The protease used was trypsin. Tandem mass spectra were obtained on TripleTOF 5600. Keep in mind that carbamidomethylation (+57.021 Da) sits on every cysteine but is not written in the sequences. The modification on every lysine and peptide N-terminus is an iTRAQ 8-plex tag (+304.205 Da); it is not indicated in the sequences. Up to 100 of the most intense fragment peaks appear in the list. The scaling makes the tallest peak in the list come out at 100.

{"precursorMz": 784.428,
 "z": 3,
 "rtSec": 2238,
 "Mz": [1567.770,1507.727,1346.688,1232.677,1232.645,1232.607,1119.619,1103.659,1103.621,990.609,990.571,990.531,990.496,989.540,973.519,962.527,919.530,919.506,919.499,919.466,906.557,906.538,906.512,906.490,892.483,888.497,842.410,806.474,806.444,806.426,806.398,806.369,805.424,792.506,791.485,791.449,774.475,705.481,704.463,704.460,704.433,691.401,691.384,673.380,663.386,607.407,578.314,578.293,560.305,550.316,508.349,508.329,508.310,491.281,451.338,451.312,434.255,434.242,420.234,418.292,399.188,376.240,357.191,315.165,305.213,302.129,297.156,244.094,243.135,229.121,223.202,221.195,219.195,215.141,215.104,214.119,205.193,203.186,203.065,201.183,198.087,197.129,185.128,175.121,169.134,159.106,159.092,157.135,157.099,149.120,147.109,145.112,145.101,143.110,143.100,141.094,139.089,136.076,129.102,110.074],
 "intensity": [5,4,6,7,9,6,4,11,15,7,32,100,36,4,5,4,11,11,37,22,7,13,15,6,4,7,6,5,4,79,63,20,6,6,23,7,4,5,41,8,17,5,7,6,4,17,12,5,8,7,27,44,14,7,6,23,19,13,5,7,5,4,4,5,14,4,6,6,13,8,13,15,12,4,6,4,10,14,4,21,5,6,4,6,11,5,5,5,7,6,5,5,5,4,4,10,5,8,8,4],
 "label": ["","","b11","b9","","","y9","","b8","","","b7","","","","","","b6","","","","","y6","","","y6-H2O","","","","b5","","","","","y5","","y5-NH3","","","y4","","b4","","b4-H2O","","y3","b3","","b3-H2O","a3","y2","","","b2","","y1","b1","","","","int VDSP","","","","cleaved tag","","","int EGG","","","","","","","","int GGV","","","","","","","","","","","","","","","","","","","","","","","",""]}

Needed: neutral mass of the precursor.
Evaluating 3 × (m/z − 1.00728) gives 2350.262 Da.

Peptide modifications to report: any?
No, nothing to report.

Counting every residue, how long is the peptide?
18 amino acid residues.

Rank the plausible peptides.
{"EGSLDLALEGGVDSPVGK": "99%"}

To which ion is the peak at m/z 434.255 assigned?
Peak at m/z 434.255, assigned b1: the first residue (E), charge 1+.

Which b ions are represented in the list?
b1, b2, b3, b4, b5, b6, b7, b8, b9 and b11.

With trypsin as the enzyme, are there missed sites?
The peptide contains none.

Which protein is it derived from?
PDZ domain-containing protein (USH1C, A0ABI7XVH8), residues 518 to 535.